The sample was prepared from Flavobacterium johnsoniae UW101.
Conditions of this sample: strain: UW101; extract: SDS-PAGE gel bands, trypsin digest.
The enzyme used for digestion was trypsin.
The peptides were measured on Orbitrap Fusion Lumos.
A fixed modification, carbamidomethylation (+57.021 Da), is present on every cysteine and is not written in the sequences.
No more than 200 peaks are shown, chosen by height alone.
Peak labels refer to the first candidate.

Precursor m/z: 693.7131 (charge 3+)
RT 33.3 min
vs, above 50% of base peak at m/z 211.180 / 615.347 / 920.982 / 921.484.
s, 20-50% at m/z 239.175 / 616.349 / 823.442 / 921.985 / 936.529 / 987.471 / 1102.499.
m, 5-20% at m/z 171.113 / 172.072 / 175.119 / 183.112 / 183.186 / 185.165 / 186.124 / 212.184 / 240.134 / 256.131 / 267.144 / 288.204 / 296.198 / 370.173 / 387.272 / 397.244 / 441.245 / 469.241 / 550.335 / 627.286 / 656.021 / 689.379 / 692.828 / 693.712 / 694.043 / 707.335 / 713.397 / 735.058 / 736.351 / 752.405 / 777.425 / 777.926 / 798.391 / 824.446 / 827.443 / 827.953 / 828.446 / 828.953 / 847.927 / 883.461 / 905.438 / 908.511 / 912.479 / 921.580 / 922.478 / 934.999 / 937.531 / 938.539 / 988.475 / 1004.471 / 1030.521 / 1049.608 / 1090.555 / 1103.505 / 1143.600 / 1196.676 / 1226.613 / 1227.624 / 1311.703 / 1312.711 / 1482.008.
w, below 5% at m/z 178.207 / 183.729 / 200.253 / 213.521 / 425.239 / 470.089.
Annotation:
y6 615.347
y7 +H 752.405
y8 +A 823.442
y9 +I 936.529
y10 +I 1049.608
y11 +F 1196.676
y12 +D 1311.703
y15^2+ +GGK 777.425
y16^2+ +T 827.953
y18^2+ +GE 920.982
b2 +(+26.02)-IV 239.175
b3 +G 296.198
b4 +E 425.239
b9 883.461
b10 +F 1030.521
b11 +I 1143.600
y18-NH3^2+ 912.479
a2 211.180
a4 397.244
precursor^3+ 693.712
int GK 186.124
int PSA 256.131
int PSAN 370.173
int PSANV 469.241
a2 isotope 212.184
y6 isotope 616.349
precursor^3+ isotope 694.043
y15^2+ isotope 777.926
y8 isotope 824.446
y18^2+ isotope 921.484
y18^2+ 2nd isotope 921.985
y18^2+ 3rd isotope 922.478
y9 isotope 937.531
y9 2nd isotope 938.539
y12 isotope 1312.711
Interpretation: (+26.02)-IVGETGGKDFIIAHPSANVK (75%)
Measured neutral mass: 2078.117 Da